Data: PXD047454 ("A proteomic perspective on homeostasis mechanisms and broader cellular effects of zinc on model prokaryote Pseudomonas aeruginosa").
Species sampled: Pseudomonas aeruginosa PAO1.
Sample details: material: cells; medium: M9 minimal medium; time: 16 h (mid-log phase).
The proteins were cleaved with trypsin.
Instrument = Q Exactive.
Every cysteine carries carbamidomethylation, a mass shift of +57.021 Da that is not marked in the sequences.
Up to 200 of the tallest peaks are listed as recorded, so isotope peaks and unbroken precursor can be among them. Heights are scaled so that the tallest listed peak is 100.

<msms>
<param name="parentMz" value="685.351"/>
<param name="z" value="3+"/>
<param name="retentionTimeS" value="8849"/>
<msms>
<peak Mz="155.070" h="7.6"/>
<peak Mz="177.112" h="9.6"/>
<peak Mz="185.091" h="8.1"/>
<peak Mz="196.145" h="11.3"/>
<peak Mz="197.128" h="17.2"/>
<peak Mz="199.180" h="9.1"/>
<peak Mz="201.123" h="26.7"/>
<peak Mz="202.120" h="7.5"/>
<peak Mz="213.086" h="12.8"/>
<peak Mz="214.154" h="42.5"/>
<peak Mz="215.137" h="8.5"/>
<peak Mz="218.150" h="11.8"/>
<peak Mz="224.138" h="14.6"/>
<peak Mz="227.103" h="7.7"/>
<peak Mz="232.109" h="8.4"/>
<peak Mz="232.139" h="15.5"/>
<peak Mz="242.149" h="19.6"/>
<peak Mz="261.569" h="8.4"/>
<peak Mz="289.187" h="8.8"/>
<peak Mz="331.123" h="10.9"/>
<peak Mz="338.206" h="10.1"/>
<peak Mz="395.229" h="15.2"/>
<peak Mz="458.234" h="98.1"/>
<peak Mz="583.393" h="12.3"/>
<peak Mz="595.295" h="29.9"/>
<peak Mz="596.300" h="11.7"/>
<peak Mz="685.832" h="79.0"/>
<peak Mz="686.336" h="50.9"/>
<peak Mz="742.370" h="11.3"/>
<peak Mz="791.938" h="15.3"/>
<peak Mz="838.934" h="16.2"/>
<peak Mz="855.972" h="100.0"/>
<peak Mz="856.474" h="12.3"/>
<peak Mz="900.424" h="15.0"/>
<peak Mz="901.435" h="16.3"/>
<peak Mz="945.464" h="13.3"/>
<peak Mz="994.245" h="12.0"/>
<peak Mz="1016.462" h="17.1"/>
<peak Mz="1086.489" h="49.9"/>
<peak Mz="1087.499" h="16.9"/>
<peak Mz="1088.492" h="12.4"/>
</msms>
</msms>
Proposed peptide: QLIGISNEIADSAFHPEGR
P(correct): 90%
Lower-ranked matches: none
Theoretical neutral mass: 2053.0229 Da | Intensity explained: 48% | Backbone bonds with an ion: 7 of 18
Peaks accounted for: 201.12 = int. IS | 214.15 = a2 | 224.14 = b2-H2O | 227.10 = int. PE | 232.14 = y2 | 242.15 = b2 | 331.12 = int. SNE | 338.21 = b3-NH3 | 395.23 = b4-NH3 | 458.23 = y4 | 595.30 = y5 | 596.30 = y5 M+1 | 742.37 = y6 | 900.42 = y8 | 901.44 = y8 M+1 | 1086.49 = y10 | 1087.50 = y10 M+1 | 1088.49 = y10 M+2